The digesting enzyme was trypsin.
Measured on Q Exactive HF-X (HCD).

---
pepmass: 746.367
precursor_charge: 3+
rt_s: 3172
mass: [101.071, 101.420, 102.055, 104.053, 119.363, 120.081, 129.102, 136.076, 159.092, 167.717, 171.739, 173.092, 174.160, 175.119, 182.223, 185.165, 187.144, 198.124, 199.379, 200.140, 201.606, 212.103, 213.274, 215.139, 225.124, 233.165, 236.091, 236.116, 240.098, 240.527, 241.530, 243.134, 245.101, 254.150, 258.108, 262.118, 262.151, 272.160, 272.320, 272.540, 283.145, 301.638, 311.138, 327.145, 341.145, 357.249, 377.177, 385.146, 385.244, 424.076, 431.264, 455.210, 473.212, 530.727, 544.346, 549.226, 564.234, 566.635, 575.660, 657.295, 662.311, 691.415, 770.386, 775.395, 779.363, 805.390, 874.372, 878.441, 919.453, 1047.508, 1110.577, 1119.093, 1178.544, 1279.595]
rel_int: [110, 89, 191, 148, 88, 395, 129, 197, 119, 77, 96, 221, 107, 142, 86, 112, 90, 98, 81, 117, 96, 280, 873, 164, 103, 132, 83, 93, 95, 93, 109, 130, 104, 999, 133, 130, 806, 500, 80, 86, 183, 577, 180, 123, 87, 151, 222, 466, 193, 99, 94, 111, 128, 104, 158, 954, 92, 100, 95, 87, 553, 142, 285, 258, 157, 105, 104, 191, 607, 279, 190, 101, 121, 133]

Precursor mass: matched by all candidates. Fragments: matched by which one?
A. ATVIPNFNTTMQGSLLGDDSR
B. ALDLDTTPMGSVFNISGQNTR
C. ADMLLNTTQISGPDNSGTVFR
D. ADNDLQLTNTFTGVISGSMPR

Answer A: ATVIPNFNTTMQGSLLGDDSR.

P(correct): 99%
Matched peaks:
  175.119 y1 +R
  262.151 y2 +S
  377.177 y3 +D
  549.226 y5 +GD
  662.311 y6 +L
  775.395 y7 +L
  919.453 y9 +GS
  1047.508 y10 +Q
  1178.544 y11 +M
  1279.595 y12 +T
  173.092 b2 +AT
  272.160 b3 +V
  385.244 b4 +I
  254.150 b3-18
  357.249 a4
  212.103 PN internal
  262.118 NF internal
  473.212 PNFN internal
  101.071 imm. Q
  104.053 imm. M
  120.081 imm. F